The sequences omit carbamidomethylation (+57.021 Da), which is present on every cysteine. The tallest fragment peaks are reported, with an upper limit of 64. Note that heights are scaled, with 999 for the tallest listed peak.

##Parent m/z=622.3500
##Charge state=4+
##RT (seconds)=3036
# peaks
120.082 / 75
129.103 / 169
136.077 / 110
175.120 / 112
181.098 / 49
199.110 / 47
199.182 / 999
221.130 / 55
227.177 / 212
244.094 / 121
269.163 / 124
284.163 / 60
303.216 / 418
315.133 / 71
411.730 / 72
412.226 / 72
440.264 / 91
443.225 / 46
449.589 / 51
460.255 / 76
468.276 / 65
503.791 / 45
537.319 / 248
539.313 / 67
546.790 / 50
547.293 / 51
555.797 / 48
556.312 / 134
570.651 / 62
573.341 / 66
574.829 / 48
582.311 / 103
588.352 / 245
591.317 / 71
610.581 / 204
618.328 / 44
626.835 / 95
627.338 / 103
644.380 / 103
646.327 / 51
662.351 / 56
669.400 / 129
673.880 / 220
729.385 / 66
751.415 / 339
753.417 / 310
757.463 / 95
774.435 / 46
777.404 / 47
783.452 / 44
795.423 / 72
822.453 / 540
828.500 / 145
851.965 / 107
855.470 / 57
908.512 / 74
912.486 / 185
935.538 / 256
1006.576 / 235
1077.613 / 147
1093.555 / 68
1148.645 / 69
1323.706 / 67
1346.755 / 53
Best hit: GLNVMRIINEPTAAAIAYGLDKR, probability 99%
Chemical formula: C109H184N32O32S
Theoretical neutral mass: 2485.3475 Da
Precursor mass error: +9.4 ppm
Explained intensity: 58%
Protein's organism: Homo sapiens
Order not fixed by the main ion series: G1-R6, N9-E10, P11-T12, G19-D21
Annotated peaks: 136.077 (imm(Y)) | 175.120 (y1) | 181.098 (PT-H2O internal) | 199.110 (PT internal) | 199.182 (II-CO internal) | 227.177 (II internal) | 244.094 (NE internal) | 303.216 (y2) | 411.730 (y7++) | 440.264 (b8-H2O++) | 449.589 (y13+++) | 468.276 (y8++) | 503.791 (y9++) | 539.313 (y10++) | 574.829 (y11++) | 588.352 (y5) | 673.880 (y13++) | 751.415 (y6) | 795.423 (y15++) | 822.453 (y7) | 851.965 (y16++) | 908.512 (y17++) | 935.538 (y8) | 1006.576 (y9) | 1077.613 (y10) | 1148.645 (y11) | 1346.755 (y13)

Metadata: Sample: Homo sapiens. MS2 fragmentation method: HCD.